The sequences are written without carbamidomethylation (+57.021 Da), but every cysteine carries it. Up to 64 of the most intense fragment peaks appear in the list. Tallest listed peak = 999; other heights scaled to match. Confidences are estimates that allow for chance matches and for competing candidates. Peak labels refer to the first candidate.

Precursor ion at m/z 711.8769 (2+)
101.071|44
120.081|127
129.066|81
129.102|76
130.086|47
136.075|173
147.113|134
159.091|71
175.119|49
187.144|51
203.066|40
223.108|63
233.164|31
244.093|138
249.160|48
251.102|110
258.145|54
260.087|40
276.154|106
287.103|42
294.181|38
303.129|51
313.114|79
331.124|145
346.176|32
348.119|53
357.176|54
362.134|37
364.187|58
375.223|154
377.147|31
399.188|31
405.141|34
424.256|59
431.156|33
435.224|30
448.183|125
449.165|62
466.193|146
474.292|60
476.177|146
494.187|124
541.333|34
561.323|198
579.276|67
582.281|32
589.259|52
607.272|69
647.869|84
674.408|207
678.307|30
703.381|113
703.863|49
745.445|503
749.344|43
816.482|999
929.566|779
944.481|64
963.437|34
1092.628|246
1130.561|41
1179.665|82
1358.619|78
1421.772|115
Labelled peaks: 147.11 = y1+ | 276.15 = y2+ | 375.22 = y3+ | 474.29 = y4+ | 561.32 = y5+ | 674.41 = y6+ | 745.45 = y7+ | 816.48 = y8+ | 929.57 = y9+ | 1092.63 = y10+ | 1179.67 = y11+ | 129.07 = b2+ | 244.09 = b3+ | 331.12 = b4+ | 494.19 = b5+ | 607.27 = b6+ | 678.31 = b7+ | 749.34 = b8+ | 129.10 = y1-H2O+ | 130.09 = y1-NH3+ | 258.15 = y2-H2O+ | 313.11 = b4-H2O+ | 476.18 = b5-H2O+ | 589.26 = b6-H2O+ | 101.07 = a2+ | 303.13 = a4+ | 466.19 = a5+ | 579.28 = a6+ | 203.07 = internal-DS | 223.11 = internal-SY-CO | 251.10 = internal-SY | 260.09 = internal-GDS | 346.18 = internal-SYL-H2O | 364.19 = internal-SYL | 435.22 = internal-SYLA | 136.08 = imm Y
Assignment: AGDSYLAALSVVEK (99%)
Molecular formula: C63H103N15O22; Calculated monoisotopic mass: 1421.7402 Da; Precursor mass error: -0.7 ppm; Share of listed intensity explained: 77%; Cleavages seen: 12 of 13; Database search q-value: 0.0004; Residues whose order the peaks leave open: A1-G2

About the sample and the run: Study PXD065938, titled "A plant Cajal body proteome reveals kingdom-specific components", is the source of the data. Species sampled: Nicotiana benthamiana. Experimental condition: material: leaf nuclear fractions and isolated Cajal bodies; extract: fluorescence-activated sorted nuclei and particles, crosslink reversed; method: label-free, Orbitrap Exploris 480, top20 HCD; pooled peak list. Peptides were generated by digestion with trypsin. Charge deconvolution was applied to those fragments whose charge was readable.